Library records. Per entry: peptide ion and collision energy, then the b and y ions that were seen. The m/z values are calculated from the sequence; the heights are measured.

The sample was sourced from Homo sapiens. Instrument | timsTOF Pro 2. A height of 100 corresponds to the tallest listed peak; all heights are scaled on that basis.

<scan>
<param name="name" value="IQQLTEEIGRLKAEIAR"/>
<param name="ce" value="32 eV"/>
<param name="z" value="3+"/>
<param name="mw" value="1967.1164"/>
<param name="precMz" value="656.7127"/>
<data>
<ion mz="242.150" RelativeIntensity="39" annotation="b2"/>
<ion mz="370.208" RelativeIntensity="30" annotation="b3"/>
<ion mz="507.314" RelativeIntensity="41" annotation="y9++"/>
<ion mz="559.320" RelativeIntensity="45" annotation="y5"/>
<ion mz="563.856" RelativeIntensity="100" annotation="y10++"/>
<ion mz="584.340" RelativeIntensity="34" annotation="b5"/>
<ion mz="628.378" RelativeIntensity="16" annotation="y11++"/>
<ion mz="687.415" RelativeIntensity="20" annotation="y6"/>
<ion mz="692.899" RelativeIntensity="32" annotation="y12++"/>
<ion mz="743.423" RelativeIntensity="43" annotation="y13++"/>
<ion mz="799.965" RelativeIntensity="46" annotation="y14++"/>
<ion mz="800.499" RelativeIntensity="59" annotation="y7"/>
<ion mz="842.425" RelativeIntensity="31" annotation="b7"/>
<ion mz="863.994" RelativeIntensity="30" annotation="y15++"/>
<ion mz="928.023" RelativeIntensity="15" annotation="y16++"/>
</data>
</scan>

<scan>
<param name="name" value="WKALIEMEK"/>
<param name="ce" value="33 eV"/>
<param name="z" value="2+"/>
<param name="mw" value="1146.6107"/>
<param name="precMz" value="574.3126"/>
<data>
<ion mz="276.155" RelativeIntensity="23" annotation="y2"/>
<ion mz="315.182" RelativeIntensity="12" annotation="b2"/>
<ion mz="386.219" RelativeIntensity="50" annotation="b3"/>
<ion mz="407.196" RelativeIntensity="70" annotation="y3"/>
<ion mz="499.303" RelativeIntensity="67" annotation="b4"/>
<ion mz="536.238" RelativeIntensity="60" annotation="y4"/>
<ion mz="612.387" RelativeIntensity="9" annotation="b5"/>
<ion mz="649.323" RelativeIntensity="46" annotation="y5"/>
<ion mz="741.429" RelativeIntensity="9" annotation="b6"/>
<ion mz="762.407" RelativeIntensity="50" annotation="y6"/>
<ion mz="833.444" RelativeIntensity="100" annotation="y7"/>
<ion mz="872.470" RelativeIntensity="26" annotation="b7"/>
<ion mz="961.539" RelativeIntensity="20" annotation="y8"/>
</data>
</scan>

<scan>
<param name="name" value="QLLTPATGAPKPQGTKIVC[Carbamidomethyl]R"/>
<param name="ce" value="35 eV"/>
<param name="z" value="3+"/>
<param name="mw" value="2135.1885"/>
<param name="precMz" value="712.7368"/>
<data>
<ion mz="242.150" RelativeIntensity="36" annotation="b2"/>
<ion mz="355.234" RelativeIntensity="41" annotation="b3"/>
<ion mz="434.218" RelativeIntensity="17" annotation="y3"/>
<ion mz="456.282" RelativeIntensity="76" annotation="b4"/>
<ion mz="529.792" RelativeIntensity="43" annotation="y9++"/>
<ion mz="593.840" RelativeIntensity="40" annotation="y10++"/>
<ion mz="642.366" RelativeIntensity="41" annotation="y11++"/>
<ion mz="677.885" RelativeIntensity="66" annotation="y12++"/>
<ion mz="706.396" RelativeIntensity="17" annotation="y13++"/>
<ion mz="756.919" RelativeIntensity="98" annotation="y14++"/>
<ion mz="792.438" RelativeIntensity="74" annotation="y15++"/>
<ion mz="833.466" RelativeIntensity="40" annotation="y7"/>
<ion mz="840.964" RelativeIntensity="97" annotation="y16++"/>
<ion mz="891.488" RelativeIntensity="93" annotation="y17++"/>
<ion mz="948.030" RelativeIntensity="45" annotation="y18++"/>
<ion mz="1004.572" RelativeIntensity="100" annotation="y19++"/>
<ion mz="1058.578" RelativeIntensity="36" annotation="y9"/>
<ion mz="1283.725" RelativeIntensity="41" annotation="y11"/>
</data>
</scan>

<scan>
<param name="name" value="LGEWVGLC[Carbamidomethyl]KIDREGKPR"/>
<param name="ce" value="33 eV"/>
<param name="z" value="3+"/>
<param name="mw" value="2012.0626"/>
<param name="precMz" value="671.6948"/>
<data>
<ion mz="300.155" RelativeIntensity="31" annotation="b3"/>
<ion mz="486.235" RelativeIntensity="100" annotation="b4"/>
<ion mz="585.303" RelativeIntensity="19" annotation="b5"/>
<ion mz="629.838" RelativeIntensity="86" annotation="y10++"/>
<ion mz="714.891" RelativeIntensity="66" annotation="y12++"/>
<ion mz="742.432" RelativeIntensity="20" annotation="y6"/>
<ion mz="764.425" RelativeIntensity="75" annotation="y13++"/>
<ion mz="857.464" RelativeIntensity="39" annotation="y14++"/>
<ion mz="921.986" RelativeIntensity="16" annotation="y15++"/>
</data>
</scan>

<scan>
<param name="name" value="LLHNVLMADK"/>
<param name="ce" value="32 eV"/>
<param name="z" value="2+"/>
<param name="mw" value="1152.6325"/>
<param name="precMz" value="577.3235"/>
<data>
<ion mz="262.140" RelativeIntensity="84" annotation="y2"/>
<ion mz="333.177" RelativeIntensity="100" annotation="y3"/>
<ion mz="464.217" RelativeIntensity="73" annotation="y4"/>
<ion mz="478.277" RelativeIntensity="29" annotation="b4"/>
<ion mz="577.301" RelativeIntensity="73" annotation="y5"/>
<ion mz="577.346" RelativeIntensity="24" annotation="b5"/>
<ion mz="676.370" RelativeIntensity="27" annotation="y6"/>
<ion mz="690.430" RelativeIntensity="20" annotation="b6"/>
<ion mz="790.413" RelativeIntensity="96" annotation="y7"/>
<ion mz="821.470" RelativeIntensity="24" annotation="b7"/>
<ion mz="927.472" RelativeIntensity="75" annotation="y8"/>
</data>
</scan>

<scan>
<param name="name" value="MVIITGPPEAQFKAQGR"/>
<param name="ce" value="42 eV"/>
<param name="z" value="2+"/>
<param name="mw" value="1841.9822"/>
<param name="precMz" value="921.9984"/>
<data>
<ion mz="231.116" RelativeIntensity="31" annotation="b2"/>
<ion mz="344.200" RelativeIntensity="100" annotation="b3"/>
<ion mz="431.236" RelativeIntensity="14" annotation="y4"/>
<ion mz="457.284" RelativeIntensity="83" annotation="b4"/>
<ion mz="558.332" RelativeIntensity="13" annotation="b5"/>
<ion mz="559.331" RelativeIntensity="46" annotation="y5"/>
<ion mz="615.353" RelativeIntensity="93" annotation="b6"/>
<ion mz="712.406" RelativeIntensity="25" annotation="b7"/>
<ion mz="834.458" RelativeIntensity="57" annotation="y7"/>
<ion mz="905.495" RelativeIntensity="61" annotation="y8"/>
<ion mz="1228.643" RelativeIntensity="29" annotation="y11"/>
<ion mz="1285.665" RelativeIntensity="39" annotation="y12"/>
<ion mz="1386.712" RelativeIntensity="46" annotation="y13"/>
<ion mz="1499.797" RelativeIntensity="12" annotation="y14"/>
<ion mz="1612.881" RelativeIntensity="12" annotation="y15"/>
</data>
</scan>

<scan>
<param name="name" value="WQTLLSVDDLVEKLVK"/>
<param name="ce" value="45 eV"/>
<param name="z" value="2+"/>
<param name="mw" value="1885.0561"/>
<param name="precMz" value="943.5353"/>
<data>
<ion mz="315.145" RelativeIntensity="100" annotation="b2"/>
<ion mz="359.265" RelativeIntensity="27" annotation="y3"/>
<ion mz="416.193" RelativeIntensity="50" annotation="b3"/>
<ion mz="529.277" RelativeIntensity="11" annotation="b4"/>
<ion mz="616.403" RelativeIntensity="12" annotation="y5"/>
<ion mz="715.471" RelativeIntensity="12" annotation="y6"/>
<ion mz="729.393" RelativeIntensity="43" annotation="b6"/>
<ion mz="828.555" RelativeIntensity="12" annotation="y7"/>
<ion mz="943.582" RelativeIntensity="33" annotation="y8"/>
<ion mz="1058.609" RelativeIntensity="27" annotation="y9"/>
<ion mz="1157.678" RelativeIntensity="12" annotation="y10"/>
<ion mz="1244.710" RelativeIntensity="14" annotation="y11"/>
<ion mz="1357.794" RelativeIntensity="11" annotation="y12"/>
<ion mz="1470.878" RelativeIntensity="27" annotation="y13"/>
<ion mz="1571.925" RelativeIntensity="26" annotation="y14"/>
</data>
</scan>

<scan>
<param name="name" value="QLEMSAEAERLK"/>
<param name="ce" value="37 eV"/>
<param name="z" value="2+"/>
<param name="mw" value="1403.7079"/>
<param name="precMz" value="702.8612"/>
<data>
<ion mz="242.150" RelativeIntensity="97" annotation="b2"/>
<ion mz="371.193" RelativeIntensity="83" annotation="b3"/>
<ion mz="502.233" RelativeIntensity="17" annotation="b4"/>
<ion mz="545.341" RelativeIntensity="19" annotation="y4"/>
<ion mz="589.265" RelativeIntensity="56" annotation="b5"/>
<ion mz="616.378" RelativeIntensity="100" annotation="y5"/>
<ion mz="745.420" RelativeIntensity="17" annotation="y6"/>
<ion mz="789.345" RelativeIntensity="83" annotation="b7"/>
<ion mz="816.457" RelativeIntensity="88" annotation="y7"/>
<ion mz="903.489" RelativeIntensity="90" annotation="y8"/>
<ion mz="1034.530" RelativeIntensity="17" annotation="y9"/>
<ion mz="1163.573" RelativeIntensity="64" annotation="y10"/>
</data>
</scan>

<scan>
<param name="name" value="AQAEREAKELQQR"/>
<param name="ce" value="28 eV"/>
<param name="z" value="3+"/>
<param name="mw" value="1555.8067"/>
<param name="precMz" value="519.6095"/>
<data>
<ion mz="271.140" RelativeIntensity="30" annotation="b3"/>
<ion mz="303.178" RelativeIntensity="44" annotation="y2"/>
<ion mz="343.167" RelativeIntensity="24" annotation="b6++"/>
<ion mz="431.236" RelativeIntensity="26" annotation="y3"/>
<ion mz="436.751" RelativeIntensity="22" annotation="y7++"/>
<ion mz="442.733" RelativeIntensity="24" annotation="b8++"/>
<ion mz="507.254" RelativeIntensity="43" annotation="b9++"/>
<ion mz="544.320" RelativeIntensity="94" annotation="y4"/>
<ion mz="556.284" RelativeIntensity="13" annotation="b5"/>
<ion mz="563.796" RelativeIntensity="41" annotation="b10++"/>
<ion mz="579.323" RelativeIntensity="26" annotation="y9++"/>
<ion mz="627.826" RelativeIntensity="6" annotation="b11++"/>
<ion mz="643.844" RelativeIntensity="30" annotation="y10++"/>
<ion mz="673.363" RelativeIntensity="29" annotation="y5"/>
<ion mz="679.363" RelativeIntensity="100" annotation="y11++"/>
<ion mz="685.326" RelativeIntensity="15" annotation="b6"/>
<ion mz="743.392" RelativeIntensity="21" annotation="y12++"/>
<ion mz="756.363" RelativeIntensity="26" annotation="b7"/>
<ion mz="801.458" RelativeIntensity="12" annotation="y6"/>
<ion mz="872.495" RelativeIntensity="28" annotation="y7"/>
<ion mz="884.458" RelativeIntensity="23" annotation="b8"/>
<ion mz="1001.537" RelativeIntensity="5" annotation="y8"/>
<ion mz="1013.501" RelativeIntensity="6" annotation="b9"/>
</data>
</scan>

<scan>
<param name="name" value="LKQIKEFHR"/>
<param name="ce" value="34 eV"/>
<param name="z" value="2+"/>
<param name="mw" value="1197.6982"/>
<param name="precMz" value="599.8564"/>
<data>
<ion mz="242.186" RelativeIntensity="32" annotation="b2"/>
<ion mz="370.245" RelativeIntensity="100" annotation="b3"/>
<ion mz="459.246" RelativeIntensity="48" annotation="y3"/>
<ion mz="588.289" RelativeIntensity="72" annotation="y4"/>
<ion mz="716.384" RelativeIntensity="64" annotation="y5"/>
<ion mz="829.468" RelativeIntensity="97" annotation="y6"/>
<ion mz="957.526" RelativeIntensity="62" annotation="y7"/>
<ion mz="1024.594" RelativeIntensity="72" annotation="b8"/>
</data>
</scan>

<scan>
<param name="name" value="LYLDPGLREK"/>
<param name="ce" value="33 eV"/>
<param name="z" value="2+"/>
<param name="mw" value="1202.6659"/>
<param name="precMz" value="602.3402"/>
<data>
<ion mz="277.155" RelativeIntensity="60" annotation="b2"/>
<ion mz="390.239" RelativeIntensity="16" annotation="b3"/>
<ion mz="432.257" RelativeIntensity="33" annotation="y3"/>
<ion mz="505.266" RelativeIntensity="28" annotation="b4"/>
<ion mz="545.341" RelativeIntensity="7" annotation="y4"/>
<ion mz="602.318" RelativeIntensity="28" annotation="b5"/>
<ion mz="602.362" RelativeIntensity="24" annotation="y5"/>
<ion mz="699.415" RelativeIntensity="100" annotation="y6"/>
<ion mz="814.442" RelativeIntensity="38" annotation="y7"/>
<ion mz="927.526" RelativeIntensity="30" annotation="y8"/>
<ion mz="928.525" RelativeIntensity="25" annotation="b8"/>
<ion mz="1090.589" RelativeIntensity="25" annotation="y9"/>
</data>
</scan>

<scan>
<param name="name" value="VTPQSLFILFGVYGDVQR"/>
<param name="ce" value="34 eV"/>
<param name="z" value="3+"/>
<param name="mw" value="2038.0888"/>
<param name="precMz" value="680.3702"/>
<data>
<ion mz="303.178" RelativeIntensity="45" annotation="y2"/>
<ion mz="402.246" RelativeIntensity="40" annotation="y3"/>
<ion mz="426.235" RelativeIntensity="80" annotation="b4"/>
<ion mz="517.273" RelativeIntensity="78" annotation="y4"/>
<ion mz="520.762" RelativeIntensity="20" annotation="y9++"/>
<ion mz="574.294" RelativeIntensity="80" annotation="y5"/>
<ion mz="626.351" RelativeIntensity="60" annotation="b6"/>
<ion mz="737.358" RelativeIntensity="78" annotation="y6"/>
<ion mz="773.419" RelativeIntensity="40" annotation="b7"/>
<ion mz="836.426" RelativeIntensity="47" annotation="y7"/>
<ion mz="893.448" RelativeIntensity="60" annotation="y8"/>
<ion mz="919.994" RelativeIntensity="18" annotation="y16++"/>
<ion mz="999.587" RelativeIntensity="73" annotation="b9"/>
<ion mz="1040.516" RelativeIntensity="87" annotation="y9"/>
<ion mz="1153.600" RelativeIntensity="100" annotation="y10"/>
</data>
</scan>

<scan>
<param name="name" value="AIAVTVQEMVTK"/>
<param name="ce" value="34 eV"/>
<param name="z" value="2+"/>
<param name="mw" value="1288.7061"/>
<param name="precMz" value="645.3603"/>
<data>
<ion mz="256.166" RelativeIntensity="30" annotation="b3"/>
<ion mz="347.229" RelativeIntensity="61" annotation="y3"/>
<ion mz="355.234" RelativeIntensity="12" annotation="b4"/>
<ion mz="478.269" RelativeIntensity="27" annotation="y4"/>
<ion mz="607.312" RelativeIntensity="35" annotation="y5"/>
<ion mz="735.371" RelativeIntensity="100" annotation="y6"/>
<ion mz="812.451" RelativeIntensity="62" annotation="b8"/>
<ion mz="834.439" RelativeIntensity="46" annotation="y7"/>
<ion mz="935.487" RelativeIntensity="72" annotation="y8"/>
<ion mz="1034.555" RelativeIntensity="15" annotation="y9"/>
<ion mz="1105.592" RelativeIntensity="56" annotation="y10"/>
</data>
</scan>

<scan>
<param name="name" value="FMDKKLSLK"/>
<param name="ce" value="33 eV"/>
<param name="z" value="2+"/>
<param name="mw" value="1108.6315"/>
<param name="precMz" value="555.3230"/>
<data>
<ion mz="260.197" RelativeIntensity="35" annotation="y2"/>
<ion mz="279.116" RelativeIntensity="9" annotation="b2"/>
<ion mz="347.229" RelativeIntensity="69" annotation="y3"/>
<ion mz="394.143" RelativeIntensity="82" annotation="b3"/>
<ion mz="460.313" RelativeIntensity="100" annotation="y4"/>
<ion mz="522.238" RelativeIntensity="26" annotation="b4"/>
<ion mz="588.408" RelativeIntensity="23" annotation="y5"/>
<ion mz="716.503" RelativeIntensity="52" annotation="y6"/>
<ion mz="763.417" RelativeIntensity="36" annotation="b6"/>
<ion mz="831.530" RelativeIntensity="36" annotation="y7"/>
<ion mz="850.449" RelativeIntensity="25" annotation="b7"/>
<ion mz="962.570" RelativeIntensity="36" annotation="y8"/>
<ion mz="963.533" RelativeIntensity="10" annotation="b8"/>
</data>
</scan>